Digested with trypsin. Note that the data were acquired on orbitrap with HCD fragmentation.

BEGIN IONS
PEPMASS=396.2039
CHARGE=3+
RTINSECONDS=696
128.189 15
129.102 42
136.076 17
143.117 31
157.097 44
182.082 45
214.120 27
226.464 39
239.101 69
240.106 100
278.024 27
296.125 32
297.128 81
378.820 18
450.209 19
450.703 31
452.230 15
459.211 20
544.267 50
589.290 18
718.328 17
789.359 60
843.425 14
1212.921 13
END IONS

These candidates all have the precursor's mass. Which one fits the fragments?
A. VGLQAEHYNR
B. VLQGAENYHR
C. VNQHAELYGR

VGLQAEHYNR, listed as A. Ion matches (b and y): 7 for A, 4 for B and 2 for C.

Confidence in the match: high, 99%
Ion assignments: 129.102 [a2+], 136.076 [Imm-Y], 157.097 [b2+], 450.209 [y7-H2O++], 450.703 [y7-NH3++], 452.230 [y3+], 459.211 [y7++], 544.267 [y9++], 589.290 [y4+], 718.328 [y5+], 789.359 [y6+]